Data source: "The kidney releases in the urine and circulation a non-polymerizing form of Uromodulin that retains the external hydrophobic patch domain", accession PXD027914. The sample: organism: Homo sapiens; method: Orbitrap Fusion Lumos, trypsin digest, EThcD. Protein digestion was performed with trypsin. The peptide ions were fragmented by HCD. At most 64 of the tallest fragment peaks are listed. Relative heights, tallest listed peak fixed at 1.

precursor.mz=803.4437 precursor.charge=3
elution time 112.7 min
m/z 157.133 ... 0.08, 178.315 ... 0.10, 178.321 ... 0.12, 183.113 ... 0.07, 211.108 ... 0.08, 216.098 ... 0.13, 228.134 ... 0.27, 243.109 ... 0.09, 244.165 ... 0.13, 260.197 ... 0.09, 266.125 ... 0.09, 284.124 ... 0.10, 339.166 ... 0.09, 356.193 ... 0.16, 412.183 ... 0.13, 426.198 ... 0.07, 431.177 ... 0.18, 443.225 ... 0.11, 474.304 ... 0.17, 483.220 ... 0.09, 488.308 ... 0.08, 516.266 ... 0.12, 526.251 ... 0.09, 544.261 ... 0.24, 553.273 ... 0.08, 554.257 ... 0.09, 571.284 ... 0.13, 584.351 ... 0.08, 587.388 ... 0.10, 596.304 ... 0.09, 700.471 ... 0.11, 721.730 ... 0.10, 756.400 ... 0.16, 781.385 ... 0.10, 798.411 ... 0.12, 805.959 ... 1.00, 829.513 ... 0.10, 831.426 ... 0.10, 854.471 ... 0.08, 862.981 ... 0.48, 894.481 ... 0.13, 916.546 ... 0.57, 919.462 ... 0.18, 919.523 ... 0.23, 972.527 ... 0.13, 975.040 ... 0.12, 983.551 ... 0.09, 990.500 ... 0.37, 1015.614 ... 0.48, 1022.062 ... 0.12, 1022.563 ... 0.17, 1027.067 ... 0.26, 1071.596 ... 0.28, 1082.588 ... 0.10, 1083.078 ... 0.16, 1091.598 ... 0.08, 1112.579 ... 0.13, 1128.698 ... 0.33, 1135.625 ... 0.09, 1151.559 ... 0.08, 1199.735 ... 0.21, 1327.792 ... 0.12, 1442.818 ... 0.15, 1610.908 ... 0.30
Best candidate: LNQSQLNPADQALVSELLAQKK (firm)
Modified residues: none
Error: +0.9 ppm
Explained intensity: 65%
Measured neutral mass: 2407.309 Da
Order taken from the database: L1-N2, P8-A9, A19-K22
Marked peaks: 474.304 y4; 587.388 y5; 700.471 y6; 829.513 y7; 916.546 y8; 1015.614 y9; 1128.698 y10; 1199.735 y11; 1327.792 y12; 1442.818 y13; 1610.908 y15; 805.959 y15^2+; 862.981 y16^2+; 919.523 y17^2+; 983.551 y18^2+; 1027.067 y19^2+; 228.134 b2; 356.193 b3; 443.225 b4; 571.284 b5; 798.411 b7; 854.471 y16-NH3^2+; 975.040 y18-NH3^2+; 1082.588 y20-NH3^2+; 211.108 b2-NH3; 339.166 b3-NH3; 426.198 b4-NH3; 553.273 b5-H2O; 554.257 b5-NH3; 781.385 b7-NH3; 216.098 int QS; 243.109 int NQ; 284.124 int PAD; 412.183 int PADQ; 483.220 int PADQA; 596.304 int PADQAL
Probable second peptide in the scan: HIAQVTQHVTLFSDTVTNNIAYGDLAGAPR, charge 4, m/z 803.17; its peaks: 584.351 y6; 756.400 y8; 919.462 y9; 990.500 y10